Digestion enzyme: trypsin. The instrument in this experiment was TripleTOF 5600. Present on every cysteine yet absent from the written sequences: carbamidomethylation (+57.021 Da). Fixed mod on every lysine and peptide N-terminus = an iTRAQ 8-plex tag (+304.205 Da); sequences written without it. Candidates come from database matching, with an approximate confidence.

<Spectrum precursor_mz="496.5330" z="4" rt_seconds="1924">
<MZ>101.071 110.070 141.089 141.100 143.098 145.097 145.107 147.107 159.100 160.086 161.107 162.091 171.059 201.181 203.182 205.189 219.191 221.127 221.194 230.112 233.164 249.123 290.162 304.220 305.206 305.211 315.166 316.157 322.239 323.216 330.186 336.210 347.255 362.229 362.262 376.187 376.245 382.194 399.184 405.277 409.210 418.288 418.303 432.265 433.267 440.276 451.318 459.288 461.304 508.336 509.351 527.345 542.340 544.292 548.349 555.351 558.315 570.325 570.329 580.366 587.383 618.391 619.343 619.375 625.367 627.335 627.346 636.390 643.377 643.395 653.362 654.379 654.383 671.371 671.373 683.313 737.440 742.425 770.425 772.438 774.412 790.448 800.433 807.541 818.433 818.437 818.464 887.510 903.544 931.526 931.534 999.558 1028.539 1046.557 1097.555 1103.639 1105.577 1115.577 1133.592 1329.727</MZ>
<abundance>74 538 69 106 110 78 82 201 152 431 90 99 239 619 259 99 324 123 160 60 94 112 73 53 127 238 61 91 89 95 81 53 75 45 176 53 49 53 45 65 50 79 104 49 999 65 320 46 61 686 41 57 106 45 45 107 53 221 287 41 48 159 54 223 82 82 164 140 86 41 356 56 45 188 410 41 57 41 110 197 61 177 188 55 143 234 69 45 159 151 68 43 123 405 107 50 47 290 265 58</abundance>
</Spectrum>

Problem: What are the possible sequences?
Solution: QHTFIDSLTQGK
Est. probability: 0.99

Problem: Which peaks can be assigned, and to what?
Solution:
433.27	b(1)
508.34	y(2)
110.07	Imm-H
671.37	b(3)
1046.56	b(6)
653.36	b(3)-H2O
451.32	y(1)
1115.58	b(7)-H2O
570.33	b(2)
1133.59	b(7)
305.21	intact tag
818.44	b(4)
619.38	y(3)-NH3
800.43	b(4)-H2O
790.45	a(4)
636.39	y(3)
1028.54	b(6)-H2O
221.13	internal TF-CO
249.12	internal TF
542.34	a(2)
643.38	a(3)
101.07	Imm-Q
931.53	b(5)
405.28	a(1)
230.11	internal TQ
1329.73	b(9)-H2O
737.44	y(4)
376.19	internal FID